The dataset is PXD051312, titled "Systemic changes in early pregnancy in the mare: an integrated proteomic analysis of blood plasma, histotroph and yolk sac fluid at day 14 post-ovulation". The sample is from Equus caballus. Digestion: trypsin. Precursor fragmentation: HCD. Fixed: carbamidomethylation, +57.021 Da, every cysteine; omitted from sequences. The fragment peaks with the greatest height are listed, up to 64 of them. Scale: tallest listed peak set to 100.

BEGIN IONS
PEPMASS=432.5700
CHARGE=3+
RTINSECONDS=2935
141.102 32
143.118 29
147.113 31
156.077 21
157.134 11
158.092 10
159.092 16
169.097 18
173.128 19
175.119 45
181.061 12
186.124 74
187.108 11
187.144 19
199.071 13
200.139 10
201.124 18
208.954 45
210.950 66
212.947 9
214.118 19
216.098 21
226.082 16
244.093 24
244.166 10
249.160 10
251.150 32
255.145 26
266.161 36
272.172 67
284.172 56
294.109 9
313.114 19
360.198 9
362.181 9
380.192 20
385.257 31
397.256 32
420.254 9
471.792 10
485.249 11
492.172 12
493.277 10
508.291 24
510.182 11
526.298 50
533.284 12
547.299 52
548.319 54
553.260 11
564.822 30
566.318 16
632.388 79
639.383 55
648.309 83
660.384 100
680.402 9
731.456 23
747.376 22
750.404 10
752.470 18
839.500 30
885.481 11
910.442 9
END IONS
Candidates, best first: {"NVNESLLELHK": "99%"}
Modified residues: none
Chemical formula: C56H94N16O19
Precursor error: +0.0 ppm
Bond coverage: 8 of 10
Measured neutral mass: 1294.688 Da
Stretches of unproven order: N1-V2, N3-E4
Fragment ions:
y1: 147.113
y2: 284.172
y3: 397.256
y4: 526.298
y5: 639.383
y6: 752.470
y7: 839.500
y7²⁺: 420.254
b2: 214.118
y2-H2O: 266.161
y4-H2O: 508.291
y9-NH3²⁺: 533.284
a2: 186.124
int. ELH-H2O: 362.181
int. ELH: 380.192
int. LELH: 493.277